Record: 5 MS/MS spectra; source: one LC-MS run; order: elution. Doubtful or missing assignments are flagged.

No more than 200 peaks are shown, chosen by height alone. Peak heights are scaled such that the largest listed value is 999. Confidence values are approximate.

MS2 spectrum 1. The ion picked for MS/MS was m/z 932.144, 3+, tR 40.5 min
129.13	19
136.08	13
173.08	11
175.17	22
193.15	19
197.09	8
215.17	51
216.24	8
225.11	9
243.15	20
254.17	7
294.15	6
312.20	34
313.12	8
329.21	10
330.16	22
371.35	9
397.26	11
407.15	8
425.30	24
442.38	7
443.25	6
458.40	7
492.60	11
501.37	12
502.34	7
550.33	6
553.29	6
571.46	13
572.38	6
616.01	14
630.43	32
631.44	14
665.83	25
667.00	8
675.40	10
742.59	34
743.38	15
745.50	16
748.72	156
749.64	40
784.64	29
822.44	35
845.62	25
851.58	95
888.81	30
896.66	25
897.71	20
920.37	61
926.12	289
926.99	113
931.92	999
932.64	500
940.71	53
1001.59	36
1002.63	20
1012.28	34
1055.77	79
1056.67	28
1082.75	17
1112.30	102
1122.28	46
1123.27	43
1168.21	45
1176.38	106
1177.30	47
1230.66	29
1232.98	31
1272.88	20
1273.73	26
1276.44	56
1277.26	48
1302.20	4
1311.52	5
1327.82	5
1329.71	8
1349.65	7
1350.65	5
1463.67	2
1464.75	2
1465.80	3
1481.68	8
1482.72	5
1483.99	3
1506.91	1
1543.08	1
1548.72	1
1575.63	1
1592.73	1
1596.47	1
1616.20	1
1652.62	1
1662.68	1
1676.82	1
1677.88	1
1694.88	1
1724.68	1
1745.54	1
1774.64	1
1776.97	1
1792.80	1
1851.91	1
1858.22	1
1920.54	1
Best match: ELSIQIDDERQHVNDQKDQLTLR picked at isotope +1 (0.98)
PTMs: none; Chemical formula: C116H193N37O43; Observed mass: 2793.410 Da (M+1 peak)
Assignments:
175.17,y1 +R
630.43,y5
745.50,y6 +D
1001.59,y8 +QK
501.37,y8²⁺
1230.66,y10 +ND
616.01,y10²⁺
1329.71,y11 +V
940.71,y15²⁺
1055.77,y17²⁺ +DD
1112.30,y18²⁺ +I
1176.38,y19²⁺ +Q
784.64,y19³⁺
1232.98,y20²⁺ +I
822.44,y20³⁺
1276.44,y21²⁺ +S
851.58,y21³⁺
243.15,b2 +EL
330.16,b3 +S
571.46,b5 +IQ
1464.75,b12
1792.80,b15 +VND
1082.75,b18²⁺ +QKD
371.35,y3-H2O
225.11,b2-H2O
312.20,b3-H2O
425.30,b4-H2O
553.29,b5-H2O
215.17,a2
926.12,prec-H2O³⁺
572.38,b5 iso1
631.44,y5 iso1
1002.63,y8 iso1

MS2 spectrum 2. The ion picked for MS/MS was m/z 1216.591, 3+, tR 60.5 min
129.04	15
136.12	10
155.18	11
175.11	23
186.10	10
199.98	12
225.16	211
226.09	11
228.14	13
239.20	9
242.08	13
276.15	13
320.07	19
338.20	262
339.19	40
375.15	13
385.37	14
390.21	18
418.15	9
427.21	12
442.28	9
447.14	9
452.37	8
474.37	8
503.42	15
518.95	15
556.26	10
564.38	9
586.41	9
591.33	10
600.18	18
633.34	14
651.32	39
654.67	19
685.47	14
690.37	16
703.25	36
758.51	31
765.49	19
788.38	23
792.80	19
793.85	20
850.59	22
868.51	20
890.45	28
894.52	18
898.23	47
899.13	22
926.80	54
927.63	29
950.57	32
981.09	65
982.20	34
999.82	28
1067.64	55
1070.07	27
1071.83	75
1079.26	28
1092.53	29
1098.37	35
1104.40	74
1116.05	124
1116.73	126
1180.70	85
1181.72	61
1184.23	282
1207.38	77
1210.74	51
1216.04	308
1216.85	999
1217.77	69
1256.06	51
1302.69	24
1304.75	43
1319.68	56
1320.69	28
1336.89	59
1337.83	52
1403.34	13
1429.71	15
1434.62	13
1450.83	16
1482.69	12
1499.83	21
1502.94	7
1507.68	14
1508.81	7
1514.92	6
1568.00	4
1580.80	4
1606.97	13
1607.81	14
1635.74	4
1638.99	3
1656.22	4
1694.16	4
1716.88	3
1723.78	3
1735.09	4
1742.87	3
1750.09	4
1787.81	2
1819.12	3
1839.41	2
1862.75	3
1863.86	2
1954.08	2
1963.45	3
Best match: SHIPSEPYEPIS[Phospho]PPQGPAVHEKQDSMLLLSQR (0.90)
PTMs: phosphorylation on S12; Chemical formula: C157H248N43O53PS; Observed mass: 3646.751 Da
Assignments:
175.11,y1 +R
390.21,y3 +SQ
503.42,y4 +L
474.37,y8²⁺
926.80,y16²⁺
1067.64,y19²⁺ +PQG
1304.75,y23²⁺
999.82,y26³⁺ +PYE
1104.40,y29³⁺ +PSE
225.16,b2 +SH
338.20,b3 +I
651.32,b6 +PSE
1429.71,y12-H2O
1207.38,y22-H3PO4²⁺
1606.97,y29-H3PO4²⁺
1098.37,y29-H2O³⁺
633.34,b6-H2O
1319.68,b12-H3PO4
1180.70,b22-H3PO4²⁺
1507.68,b27-H2O²⁺
1580.80,b29-H3PO4²⁺
1116.05,y20²⁺ or b30³⁺
1184.23,prec-H3PO4³⁺
1210.74,prec-H2O³⁺
136.12,immonium Y
1320.69,b12-H3PO4 iso1

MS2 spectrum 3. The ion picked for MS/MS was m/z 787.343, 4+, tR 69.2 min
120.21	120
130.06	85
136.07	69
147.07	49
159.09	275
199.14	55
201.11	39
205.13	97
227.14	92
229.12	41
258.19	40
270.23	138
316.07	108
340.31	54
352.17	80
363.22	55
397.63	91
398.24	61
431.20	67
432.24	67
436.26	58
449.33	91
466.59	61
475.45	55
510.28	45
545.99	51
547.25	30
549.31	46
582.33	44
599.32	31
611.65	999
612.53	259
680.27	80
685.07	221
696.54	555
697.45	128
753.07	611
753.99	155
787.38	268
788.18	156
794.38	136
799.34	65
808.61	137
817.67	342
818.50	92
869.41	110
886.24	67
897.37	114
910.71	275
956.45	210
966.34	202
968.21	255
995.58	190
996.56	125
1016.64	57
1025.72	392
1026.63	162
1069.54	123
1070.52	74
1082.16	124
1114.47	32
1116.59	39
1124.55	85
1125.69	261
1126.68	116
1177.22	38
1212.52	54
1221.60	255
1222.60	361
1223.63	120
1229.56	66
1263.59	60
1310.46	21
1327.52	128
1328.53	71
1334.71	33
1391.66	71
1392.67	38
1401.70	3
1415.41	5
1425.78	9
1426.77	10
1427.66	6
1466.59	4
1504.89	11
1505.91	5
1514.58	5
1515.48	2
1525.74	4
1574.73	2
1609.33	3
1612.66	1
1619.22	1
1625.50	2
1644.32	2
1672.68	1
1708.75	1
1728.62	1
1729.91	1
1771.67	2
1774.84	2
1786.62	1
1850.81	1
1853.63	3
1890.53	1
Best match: RLS[Phospho]ENNCSLDDWEIGAGHLSSSAFNSEK (0.95)
PTMs: phosphorylation on S3; Chemical formula: C128H197N38O51PS; Observed mass: 3145.343 Da
Assignments:
147.07,y1 +K
363.22,y3 +SE
869.41,y8
956.45,y9 +S
1069.54,y10 +L
1263.59,y12 +GH
1334.71,y13 +A
1391.66,y14 +G
696.54,y14²⁺
753.07,y15²⁺ +I
817.67,y16²⁺ +E
910.71,y17²⁺ +W
968.21,y18²⁺ +D
1025.72,y19²⁺ +D
1082.16,y20²⁺ +L
1125.69,y21²⁺ +S
1177.22,y22²⁺ +C
270.23,b2 +RL
680.27,b5 +S[Phospho]EN
794.38,b6 +N
397.63,b6²⁺
897.37,b7 +C
449.33,b7²⁺
1212.52,b10 +SLD
1327.52,b11 +D
130.06,y1-NH3
258.19,y2-H2O
808.61,y16-H2O²⁺
1016.64,y19-H2O²⁺
1116.59,y21-H2O²⁺
582.33,b5-H3PO4
799.34,b7-H3PO4
886.24,b8-H3PO4
966.34,b8-H2O
1114.47,b10-H3PO4
1229.56,b11-H3PO4
1310.46,b11-NH3
120.21,immonium F
159.09,immonium W
1070.52,y10 iso1
1328.53,b11 iso1

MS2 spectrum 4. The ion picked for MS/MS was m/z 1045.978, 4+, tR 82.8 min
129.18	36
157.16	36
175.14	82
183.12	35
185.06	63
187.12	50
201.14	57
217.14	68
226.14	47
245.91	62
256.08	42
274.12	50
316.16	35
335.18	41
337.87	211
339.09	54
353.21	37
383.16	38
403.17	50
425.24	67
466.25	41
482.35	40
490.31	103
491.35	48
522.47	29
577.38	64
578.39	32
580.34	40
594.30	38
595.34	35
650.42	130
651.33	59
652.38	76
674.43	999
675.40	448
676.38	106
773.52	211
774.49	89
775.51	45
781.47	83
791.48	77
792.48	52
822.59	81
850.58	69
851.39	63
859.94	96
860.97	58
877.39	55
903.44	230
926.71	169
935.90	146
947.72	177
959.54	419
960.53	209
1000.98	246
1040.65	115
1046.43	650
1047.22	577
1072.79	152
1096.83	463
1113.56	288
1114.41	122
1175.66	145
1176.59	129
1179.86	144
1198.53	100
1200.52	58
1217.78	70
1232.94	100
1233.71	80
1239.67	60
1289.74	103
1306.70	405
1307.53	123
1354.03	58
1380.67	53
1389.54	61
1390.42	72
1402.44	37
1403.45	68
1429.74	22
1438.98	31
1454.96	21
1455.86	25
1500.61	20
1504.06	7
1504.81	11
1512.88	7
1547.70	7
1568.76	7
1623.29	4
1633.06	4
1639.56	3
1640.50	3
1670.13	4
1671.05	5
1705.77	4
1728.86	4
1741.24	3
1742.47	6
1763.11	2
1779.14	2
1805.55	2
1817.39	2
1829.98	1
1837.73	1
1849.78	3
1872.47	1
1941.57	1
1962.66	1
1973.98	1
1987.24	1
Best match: LSHSPQPPNLGDPVEHLS[Phospho]ETSGDSLEAMSEGEVPSPFAR (0.20); alternatively LSHSPQPPNLGDPVEHLSETSGDS[Phospho]LEAMSEGEVPSPFAR (0.20); alternatively LSHSPQPPNLGDPVEHLSETS[Phospho]GDSLEAMSEGEVPSPFAR (0.20); alternatively LSHSPQPPNLGDPVEHLSET[Phospho]SGDSLEAMSEGEVPSPFAR (0.05)
The site of the modification is ambiguous.
Observed mass: 4179.883 Da
Assignments for the first candidate:
175.14,y1 +R
490.31,y4 +PFA
245.91,y4²⁺
577.38,y5 +S
674.43,y6 +P
337.87,y6²⁺
773.52,y7 +V
959.54,y9 +GE
1175.66,y11 +SE
1306.70,y12 +M
1113.56,y31³⁺
201.14,b2 +LS
425.24,b4 +HS
522.47,b5 +P
650.42,b6 +Q
935.90,b26³⁺
157.16,y1-H2O
183.12,b2-H2O
1232.94,b24-H3PO4²⁺
859.94,b25-H3PO4³⁺
1354.03,b26-H3PO4²⁺
1389.54,b27-H3PO4²⁺
926.71,b27-H3PO4³⁺
1454.96,b28-H3PO4²⁺
947.72,y27-H3PO4³⁺ or y26³⁺
578.39,y5 iso1
651.33,b6 iso1
675.40,y6 iso1
774.49,y7 iso1
960.53,y9 iso1
1176.59,y11 iso1
1307.53,y12 iso1

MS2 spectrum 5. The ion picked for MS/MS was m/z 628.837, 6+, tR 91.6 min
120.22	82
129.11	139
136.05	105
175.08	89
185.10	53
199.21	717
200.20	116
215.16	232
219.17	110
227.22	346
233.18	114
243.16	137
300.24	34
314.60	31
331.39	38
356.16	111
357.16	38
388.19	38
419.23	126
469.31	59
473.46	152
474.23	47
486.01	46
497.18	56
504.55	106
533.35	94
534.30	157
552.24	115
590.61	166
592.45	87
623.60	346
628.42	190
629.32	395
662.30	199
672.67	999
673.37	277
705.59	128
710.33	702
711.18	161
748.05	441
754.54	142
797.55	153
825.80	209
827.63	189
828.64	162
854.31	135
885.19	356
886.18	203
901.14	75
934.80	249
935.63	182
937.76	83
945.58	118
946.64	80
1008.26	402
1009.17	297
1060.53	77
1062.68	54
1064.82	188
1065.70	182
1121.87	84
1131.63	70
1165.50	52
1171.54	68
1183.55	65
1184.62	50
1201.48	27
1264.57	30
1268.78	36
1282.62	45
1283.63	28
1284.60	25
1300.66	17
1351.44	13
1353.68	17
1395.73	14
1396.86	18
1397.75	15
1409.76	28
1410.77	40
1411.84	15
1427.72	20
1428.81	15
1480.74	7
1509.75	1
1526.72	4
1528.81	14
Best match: LLELLGHYQESGSVIIFVDKQEHADGLLKDLMR picked at isotope +1 (0.85)
PTMs: none; Chemical formula: C169H272N44O51S; Observed mass: 3766.978 Da (M+1 peak)
Assignments:
175.08,y1 +R
419.23,y3 +LM
534.30,y4 +D
662.30,y5 +K
388.19,y6²⁺ +L
945.58,y8 +GL
473.46,y8²⁺
1060.53,y9 +D
1131.63,y10 +A
1268.78,y11 +H
827.63,y14²⁺ +KQE
885.19,y15²⁺ +D
934.80,y16²⁺ +V
623.60,y16³⁺
1008.26,y17²⁺ +F
672.67,y17³⁺
1064.82,y18²⁺ +I
710.33,y18³⁺
901.14,y24³⁺
1062.68,y28³⁺
227.22,b2 +LL
356.16,b3 +E
469.31,b4 +L
1427.72,b13
1526.72,b14 +V
1121.87,b20²⁺
1409.76,b13-H2O
1410.77,b13-NH3
199.21,a2
748.05,y19³⁺ or b20³⁺
120.22,immonium F
136.05,immonium Y
357.16,b3 iso1
946.64,y8 iso1
1411.84,b13-NH3 iso1
1428.81,b13 iso1

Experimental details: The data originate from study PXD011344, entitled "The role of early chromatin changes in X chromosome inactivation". The analysed material came from Mus musculus. Experimental condition: strain: TX1072 female embryonic stem cell line or derived clone; material: embryonic stem cell nuclear extract; extract: anti-FLAG immunoprecipitation, on-bead digest. The sample was digested using trypsin. Instrument = Orbitrap Fusion; fragmentation = HCD. Fragment masses are of low resolution, good to about 0.5 m/z.